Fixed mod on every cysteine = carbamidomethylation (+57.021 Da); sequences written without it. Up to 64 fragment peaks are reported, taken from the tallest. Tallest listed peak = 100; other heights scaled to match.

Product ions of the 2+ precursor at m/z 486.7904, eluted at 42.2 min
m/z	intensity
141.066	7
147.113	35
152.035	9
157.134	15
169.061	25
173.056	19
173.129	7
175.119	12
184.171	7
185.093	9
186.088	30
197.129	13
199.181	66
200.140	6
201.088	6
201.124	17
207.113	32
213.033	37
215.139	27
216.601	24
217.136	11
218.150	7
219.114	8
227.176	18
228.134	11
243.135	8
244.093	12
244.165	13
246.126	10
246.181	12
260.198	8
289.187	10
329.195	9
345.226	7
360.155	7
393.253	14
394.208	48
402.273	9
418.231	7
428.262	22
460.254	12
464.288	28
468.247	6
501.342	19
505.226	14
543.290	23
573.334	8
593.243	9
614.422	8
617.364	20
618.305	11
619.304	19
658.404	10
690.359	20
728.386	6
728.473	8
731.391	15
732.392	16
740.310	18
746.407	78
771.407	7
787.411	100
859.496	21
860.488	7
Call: IIESVNGLK 0.99
Mods: none
Calculated mass: 971.5651 Da
Error: +1.1 ppm
Intensity explained: 22%
Backbone bonds with an ion: 5 of 8
Protein match: SKI2 subunit of superkiller complex (SKIC2, A0ABI0P467)
Location: 829-837
Precursor neutral mass: 971.566 Da
Residues the ladder does not order: S4-G7
Ion assignments:
141.066	7	unassigned
147.113	35	y1
152.035	9	unassigned
157.134	15	unassigned
169.061	25	unassigned
173.056	19	unassigned
173.129	7	unassigned
175.119	12	unassigned
184.171	7	unassigned
185.093	9	unassigned
186.088	30	unassigned
197.129	13	unassigned
199.181	66	a2
200.140	6	unassigned
201.088	6	unassigned
201.124	17	unassigned
207.113	32	unassigned
213.033	37	unassigned
215.139	27	unassigned
216.601	24	unassigned
217.136	11	unassigned
218.150	7	unassigned
219.114	8	unassigned
227.176	18	b2
228.134	11	unassigned
243.135	8	unassigned
244.093	12	unassigned
244.165	13	unassigned
246.126	10	unassigned
246.181	12	unassigned
260.198	8	y2
289.187	10	unassigned
329.195	9	unassigned
345.226	7	unassigned
360.155	7	unassigned
393.253	14	unassigned
394.208	48	unassigned
402.273	9	unassigned
418.231	7	unassigned
428.262	22	unassigned
460.254	12	unassigned
464.288	28	unassigned
468.247	6	unassigned
501.342	19	unassigned
505.226	14	unassigned
543.290	23	unassigned
573.334	8	unassigned
593.243	9	unassigned
614.422	8	unassigned
617.364	20	y6
618.305	11	unassigned
619.304	19	unassigned
658.404	10	unassigned
690.359	20	unassigned
728.386	6	unassigned
728.473	8	unassigned
731.391	15	unassigned
732.392	16	unassigned
740.310	18	unassigned
746.407	78	y7
771.407	7	unassigned
787.411	100	unassigned
859.496	21	y8
860.488	7	unassigned
Probable co-eluting peptide: GQPFDVGPR/2 at m/z 486.75, with 175.119 y1, 186.088 b2, 329.195 y3, 428.262 y4, 543.290 y5, 690.359 y6, 787.411 y7

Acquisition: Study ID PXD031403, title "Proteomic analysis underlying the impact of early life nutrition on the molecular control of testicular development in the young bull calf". Material from Bos taurus was analysed. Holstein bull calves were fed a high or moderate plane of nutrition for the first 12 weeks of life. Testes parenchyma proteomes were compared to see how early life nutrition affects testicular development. Testis tissue homogenized, digested with PreOmics iST kit; label-free DDA on Q Exactive HF-X with M-Class UPLC, C18 column, 85 min gradient. The proteins underwent trypsin digestion. Fragmentation was done with HCD.